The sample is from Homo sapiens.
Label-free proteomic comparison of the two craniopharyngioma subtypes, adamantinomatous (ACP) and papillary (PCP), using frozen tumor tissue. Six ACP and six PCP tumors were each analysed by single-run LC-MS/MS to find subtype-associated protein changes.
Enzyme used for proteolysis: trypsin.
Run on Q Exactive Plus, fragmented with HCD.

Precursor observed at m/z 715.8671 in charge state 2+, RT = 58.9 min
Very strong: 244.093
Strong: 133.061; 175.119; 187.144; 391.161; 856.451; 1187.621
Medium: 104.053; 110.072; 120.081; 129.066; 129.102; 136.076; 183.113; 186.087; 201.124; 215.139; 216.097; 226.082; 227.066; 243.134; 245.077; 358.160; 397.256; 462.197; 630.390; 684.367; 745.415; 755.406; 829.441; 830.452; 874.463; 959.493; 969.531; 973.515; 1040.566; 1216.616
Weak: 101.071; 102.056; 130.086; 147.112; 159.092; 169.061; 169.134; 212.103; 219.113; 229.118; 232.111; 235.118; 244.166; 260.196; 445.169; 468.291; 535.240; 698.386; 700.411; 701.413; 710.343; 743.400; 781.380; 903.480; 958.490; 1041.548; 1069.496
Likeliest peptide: DQFALTASEAHLK
Confidence: confident, 99%
Mods: none
Calculated monoisotopic mass: 1429.7201 Da
Matched intensity: 51%
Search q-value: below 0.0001
Taxon: Homo sapiens
Order not shown by the fragments: D1-Q2, S8-E9
Interpreted peaks: Imm-Q 101.071, Imm-E 102.056, Imm-H 110.072, Imm-F 120.081, y1-H2O 129.102, y1-NH3 130.086, y1 147.112, int. LT-CO 187.144, int. LT 215.139, a2 216.097, int. FA 219.113, b2-H2O 226.082, b2-NH3 227.066, b2 244.093, y2 260.196, b3 391.161, y3 397.256, b4-NH3 445.169, b4 462.197, y4 468.291, y6 684.367, y7 755.406, y8 856.451, y9 969.531, y10 1040.566